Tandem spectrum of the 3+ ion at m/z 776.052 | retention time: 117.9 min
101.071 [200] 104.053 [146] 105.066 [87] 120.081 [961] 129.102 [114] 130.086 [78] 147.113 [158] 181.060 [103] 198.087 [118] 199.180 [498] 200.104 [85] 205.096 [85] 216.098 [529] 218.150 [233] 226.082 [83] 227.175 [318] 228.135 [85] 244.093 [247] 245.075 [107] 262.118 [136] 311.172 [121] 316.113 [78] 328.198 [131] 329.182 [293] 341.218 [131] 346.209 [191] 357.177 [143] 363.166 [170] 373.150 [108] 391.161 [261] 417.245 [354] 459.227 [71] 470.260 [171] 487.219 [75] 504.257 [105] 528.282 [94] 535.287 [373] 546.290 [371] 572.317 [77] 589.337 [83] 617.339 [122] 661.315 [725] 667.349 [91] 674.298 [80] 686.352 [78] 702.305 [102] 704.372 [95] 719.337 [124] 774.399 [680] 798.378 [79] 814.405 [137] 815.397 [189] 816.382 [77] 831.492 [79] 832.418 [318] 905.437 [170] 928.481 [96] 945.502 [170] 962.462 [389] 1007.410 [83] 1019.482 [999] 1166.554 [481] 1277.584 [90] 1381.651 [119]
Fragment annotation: y1 147.113 | y2 218.150 | y3 346.209 | y4 417.245 | y5 546.290 | y6 661.315 | y7 774.399 | y8 905.437 | y9 962.462 | y10 1019.482 | y11 1166.554 | y13 1381.651 | b2 227.175 | b3 341.218 | b4 470.260 | b7 832.418 | b8 945.502 | y1-H2O 129.102 | y1-NH3 130.086 | y3-H2O 328.198 | y3-NH3 329.182 | y5-H2O 528.282 | y12-NH3 1277.584 | b6-H2O 686.352 | b7-H2O 814.405 | b7-NH3 815.397 | b8-NH3 928.481 | a2 199.180 | internal SQ-H2O 198.087 | internal AQ 200.104 | internal FG 205.096 | internal SQ 216.098 | internal NE-H2O 226.082 | internal LN 228.135 | internal NE 244.093 | internal DE 245.075 | internal FGG 262.118 | internal DEA 316.113 | internal LNE 357.177 | internal FSQ 363.166 | internal NEF-H2O 373.150 | internal NEF 391.161 | immonium Q 101.071 | immonium M 104.053 | immonium F 120.081
Call: ILNEFSQISQFGGMLDEAQAK (0.99)
Modified residues: none | Elemental formula: C102H160N26O34S | Theoretical neutral mass: 2325.1311 Da | Cleavages seen: 16 of 20 | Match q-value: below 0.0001 | Order not shown by the fragments: F5-Q7, S9-Q10

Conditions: Source organism: Helicobacter cinaedi CCUG 18818 = ATCC BAA-847. Experimental condition: strain: ATCC BAA-847. The sample was digested using trypsin. Run on Q Exactive HF.